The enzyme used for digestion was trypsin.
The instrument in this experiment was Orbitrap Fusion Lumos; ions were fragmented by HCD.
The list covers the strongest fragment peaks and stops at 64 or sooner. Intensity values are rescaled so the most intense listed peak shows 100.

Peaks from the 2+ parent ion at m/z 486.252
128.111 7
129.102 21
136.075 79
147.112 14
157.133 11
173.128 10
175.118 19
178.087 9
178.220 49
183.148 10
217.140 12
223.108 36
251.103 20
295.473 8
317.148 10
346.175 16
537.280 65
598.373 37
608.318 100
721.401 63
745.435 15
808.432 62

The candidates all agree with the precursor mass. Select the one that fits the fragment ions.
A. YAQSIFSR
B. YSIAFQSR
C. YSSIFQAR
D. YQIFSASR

Answer: B (YSIAFQSR). Match counts for b and y ions: 2 for A, 6 for B, 4 for C and 2 for D.

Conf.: 0.99
Fragment annotation: 136.075 Imm-Y | 175.118 y1 | 223.108 a2 | 251.103 b2 | 346.175 b3-18 | 537.280 y4 | 608.318 y5 | 721.401 y6 | 808.432 y7